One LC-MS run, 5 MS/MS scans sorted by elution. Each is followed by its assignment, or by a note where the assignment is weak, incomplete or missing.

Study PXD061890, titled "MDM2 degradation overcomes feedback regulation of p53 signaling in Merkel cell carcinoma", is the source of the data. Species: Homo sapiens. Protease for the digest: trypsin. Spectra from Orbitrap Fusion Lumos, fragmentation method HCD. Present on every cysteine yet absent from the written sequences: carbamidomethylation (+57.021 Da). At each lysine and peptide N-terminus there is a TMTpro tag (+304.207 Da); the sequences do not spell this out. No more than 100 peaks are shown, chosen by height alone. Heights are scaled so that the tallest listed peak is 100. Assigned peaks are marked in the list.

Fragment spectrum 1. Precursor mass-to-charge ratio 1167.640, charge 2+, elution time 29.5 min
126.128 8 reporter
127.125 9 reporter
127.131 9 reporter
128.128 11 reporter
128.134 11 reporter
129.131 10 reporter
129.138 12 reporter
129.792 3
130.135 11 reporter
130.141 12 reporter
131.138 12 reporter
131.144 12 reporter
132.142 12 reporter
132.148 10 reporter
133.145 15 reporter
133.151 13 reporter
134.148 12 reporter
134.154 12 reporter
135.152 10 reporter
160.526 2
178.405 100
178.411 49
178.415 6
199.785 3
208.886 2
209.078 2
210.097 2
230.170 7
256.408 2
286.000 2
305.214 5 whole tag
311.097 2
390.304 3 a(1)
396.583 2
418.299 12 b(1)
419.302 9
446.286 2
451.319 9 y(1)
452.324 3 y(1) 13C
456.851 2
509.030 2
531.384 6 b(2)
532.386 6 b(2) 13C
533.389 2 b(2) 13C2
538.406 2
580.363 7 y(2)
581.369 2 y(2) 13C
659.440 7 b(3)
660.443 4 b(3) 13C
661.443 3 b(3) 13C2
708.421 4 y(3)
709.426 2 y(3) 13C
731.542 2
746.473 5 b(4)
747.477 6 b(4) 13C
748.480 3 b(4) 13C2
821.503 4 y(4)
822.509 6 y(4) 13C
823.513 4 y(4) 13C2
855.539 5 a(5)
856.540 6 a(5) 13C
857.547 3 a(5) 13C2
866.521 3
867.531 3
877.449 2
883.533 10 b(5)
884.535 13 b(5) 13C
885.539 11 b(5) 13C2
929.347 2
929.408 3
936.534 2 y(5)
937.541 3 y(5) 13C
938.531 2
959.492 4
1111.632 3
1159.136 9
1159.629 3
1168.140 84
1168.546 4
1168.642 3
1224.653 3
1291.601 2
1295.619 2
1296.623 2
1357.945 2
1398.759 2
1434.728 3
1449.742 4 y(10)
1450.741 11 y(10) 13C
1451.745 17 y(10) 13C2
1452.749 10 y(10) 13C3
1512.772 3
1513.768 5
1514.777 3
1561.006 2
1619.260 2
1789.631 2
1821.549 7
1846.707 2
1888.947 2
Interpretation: LIQSHPESAEDLQEK as its M+2 isotope (near certain)

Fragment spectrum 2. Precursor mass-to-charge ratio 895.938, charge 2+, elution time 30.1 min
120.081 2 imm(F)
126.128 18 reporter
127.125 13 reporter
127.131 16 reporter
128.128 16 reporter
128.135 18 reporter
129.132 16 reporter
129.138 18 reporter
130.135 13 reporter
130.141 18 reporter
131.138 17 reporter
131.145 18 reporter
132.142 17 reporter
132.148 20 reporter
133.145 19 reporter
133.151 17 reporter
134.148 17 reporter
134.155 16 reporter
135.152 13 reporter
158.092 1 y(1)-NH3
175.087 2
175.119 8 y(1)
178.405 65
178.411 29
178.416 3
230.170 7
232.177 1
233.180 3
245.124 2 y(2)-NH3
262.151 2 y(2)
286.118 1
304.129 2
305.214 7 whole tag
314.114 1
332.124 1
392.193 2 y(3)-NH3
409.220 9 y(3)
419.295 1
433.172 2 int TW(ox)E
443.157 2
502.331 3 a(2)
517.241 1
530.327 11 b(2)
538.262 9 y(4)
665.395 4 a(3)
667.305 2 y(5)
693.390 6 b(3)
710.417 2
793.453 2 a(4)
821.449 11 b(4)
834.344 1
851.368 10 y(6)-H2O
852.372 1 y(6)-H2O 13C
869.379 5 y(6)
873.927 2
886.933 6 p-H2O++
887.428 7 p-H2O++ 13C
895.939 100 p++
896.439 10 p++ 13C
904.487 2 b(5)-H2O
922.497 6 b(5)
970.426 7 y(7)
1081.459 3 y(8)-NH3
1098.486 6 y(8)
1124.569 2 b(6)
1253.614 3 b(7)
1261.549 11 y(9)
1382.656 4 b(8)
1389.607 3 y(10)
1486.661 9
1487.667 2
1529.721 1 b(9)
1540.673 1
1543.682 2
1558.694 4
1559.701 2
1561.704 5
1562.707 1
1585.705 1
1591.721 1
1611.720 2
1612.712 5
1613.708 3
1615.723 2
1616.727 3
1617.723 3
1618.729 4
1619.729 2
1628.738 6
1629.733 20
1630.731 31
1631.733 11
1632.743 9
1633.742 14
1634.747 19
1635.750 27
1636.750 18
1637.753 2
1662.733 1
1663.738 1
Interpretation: PQYQTW(ox)EEFSR (very likely)

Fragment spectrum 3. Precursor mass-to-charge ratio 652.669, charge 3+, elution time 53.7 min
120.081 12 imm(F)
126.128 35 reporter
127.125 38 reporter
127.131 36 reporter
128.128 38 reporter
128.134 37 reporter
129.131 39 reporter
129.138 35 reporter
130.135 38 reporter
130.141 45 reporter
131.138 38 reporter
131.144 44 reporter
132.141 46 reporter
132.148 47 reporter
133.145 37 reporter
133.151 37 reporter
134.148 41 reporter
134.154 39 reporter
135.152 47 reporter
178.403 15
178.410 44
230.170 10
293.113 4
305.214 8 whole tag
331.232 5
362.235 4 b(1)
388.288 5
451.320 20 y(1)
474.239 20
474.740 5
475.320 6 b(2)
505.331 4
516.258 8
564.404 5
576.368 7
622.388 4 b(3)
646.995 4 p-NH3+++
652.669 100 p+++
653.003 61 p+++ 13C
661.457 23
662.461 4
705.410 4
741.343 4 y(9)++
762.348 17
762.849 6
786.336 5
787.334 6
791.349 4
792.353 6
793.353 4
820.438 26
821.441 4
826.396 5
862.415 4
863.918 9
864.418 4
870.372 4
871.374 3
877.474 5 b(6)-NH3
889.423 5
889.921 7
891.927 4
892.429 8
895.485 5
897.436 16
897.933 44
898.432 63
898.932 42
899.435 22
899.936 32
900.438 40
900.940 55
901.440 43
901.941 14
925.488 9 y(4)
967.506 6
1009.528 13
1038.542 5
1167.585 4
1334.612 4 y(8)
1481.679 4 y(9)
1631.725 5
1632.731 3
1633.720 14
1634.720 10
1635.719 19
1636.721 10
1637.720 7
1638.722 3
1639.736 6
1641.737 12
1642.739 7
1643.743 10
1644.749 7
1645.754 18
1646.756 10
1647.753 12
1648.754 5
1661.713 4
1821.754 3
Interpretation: GLFSANDWQCK + a sodium ion in place of a proton (+21.982 Da) (site open) (toss-up)

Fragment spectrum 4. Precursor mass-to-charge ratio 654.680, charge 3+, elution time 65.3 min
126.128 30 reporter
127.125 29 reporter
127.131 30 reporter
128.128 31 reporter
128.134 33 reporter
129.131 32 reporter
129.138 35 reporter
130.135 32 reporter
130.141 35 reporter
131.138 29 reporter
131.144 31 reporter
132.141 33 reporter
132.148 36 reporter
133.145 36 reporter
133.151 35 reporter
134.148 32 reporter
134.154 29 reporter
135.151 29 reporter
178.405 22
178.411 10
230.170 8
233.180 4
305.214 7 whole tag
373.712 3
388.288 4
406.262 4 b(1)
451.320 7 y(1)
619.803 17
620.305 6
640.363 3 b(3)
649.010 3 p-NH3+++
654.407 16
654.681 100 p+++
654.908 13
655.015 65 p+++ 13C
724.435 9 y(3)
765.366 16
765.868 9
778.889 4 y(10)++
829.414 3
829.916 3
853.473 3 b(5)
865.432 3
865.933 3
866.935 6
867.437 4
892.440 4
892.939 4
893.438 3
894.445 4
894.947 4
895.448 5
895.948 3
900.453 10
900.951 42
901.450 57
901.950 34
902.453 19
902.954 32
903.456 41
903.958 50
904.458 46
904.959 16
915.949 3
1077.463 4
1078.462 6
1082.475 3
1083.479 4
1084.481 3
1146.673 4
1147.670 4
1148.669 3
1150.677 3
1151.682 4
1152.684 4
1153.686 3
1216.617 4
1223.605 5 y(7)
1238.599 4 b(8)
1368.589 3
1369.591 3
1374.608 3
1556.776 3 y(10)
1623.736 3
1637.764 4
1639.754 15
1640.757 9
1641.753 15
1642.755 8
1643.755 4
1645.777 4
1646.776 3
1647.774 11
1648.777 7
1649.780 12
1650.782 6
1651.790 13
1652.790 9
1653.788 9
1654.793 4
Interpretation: TSFVNFTDICK, carrying a sodium ion in place of a proton (+21.982 Da) at an undetermined site (toss-up)

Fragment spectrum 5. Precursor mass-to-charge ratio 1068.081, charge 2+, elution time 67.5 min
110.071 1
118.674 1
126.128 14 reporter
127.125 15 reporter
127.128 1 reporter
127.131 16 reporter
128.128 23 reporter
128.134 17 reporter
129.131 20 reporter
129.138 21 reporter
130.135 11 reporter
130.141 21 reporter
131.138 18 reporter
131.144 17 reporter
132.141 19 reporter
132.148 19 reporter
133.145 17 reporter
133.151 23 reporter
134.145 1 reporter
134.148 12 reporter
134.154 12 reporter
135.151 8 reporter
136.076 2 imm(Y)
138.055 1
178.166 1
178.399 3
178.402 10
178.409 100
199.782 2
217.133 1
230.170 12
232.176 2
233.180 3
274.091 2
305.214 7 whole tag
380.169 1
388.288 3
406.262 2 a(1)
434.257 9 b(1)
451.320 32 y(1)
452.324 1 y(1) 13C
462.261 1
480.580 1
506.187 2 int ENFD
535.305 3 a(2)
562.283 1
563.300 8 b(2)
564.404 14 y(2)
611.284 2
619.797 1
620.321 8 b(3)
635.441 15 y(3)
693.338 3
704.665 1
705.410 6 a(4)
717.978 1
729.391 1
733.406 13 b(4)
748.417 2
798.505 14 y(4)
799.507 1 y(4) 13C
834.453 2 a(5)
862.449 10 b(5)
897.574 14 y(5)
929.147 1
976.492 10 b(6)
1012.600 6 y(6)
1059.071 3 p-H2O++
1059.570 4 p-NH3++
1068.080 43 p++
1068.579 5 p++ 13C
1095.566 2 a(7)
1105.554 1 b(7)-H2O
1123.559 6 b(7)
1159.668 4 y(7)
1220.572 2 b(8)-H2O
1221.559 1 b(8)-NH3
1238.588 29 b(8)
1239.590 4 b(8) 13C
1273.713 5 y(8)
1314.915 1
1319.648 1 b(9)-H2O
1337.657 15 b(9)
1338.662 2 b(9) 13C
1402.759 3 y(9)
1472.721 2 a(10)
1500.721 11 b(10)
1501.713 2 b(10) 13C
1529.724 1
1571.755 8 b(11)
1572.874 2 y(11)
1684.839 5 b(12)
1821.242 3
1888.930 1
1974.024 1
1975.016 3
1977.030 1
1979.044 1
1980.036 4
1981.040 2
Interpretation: EEGIENFDVYAIK (near certain)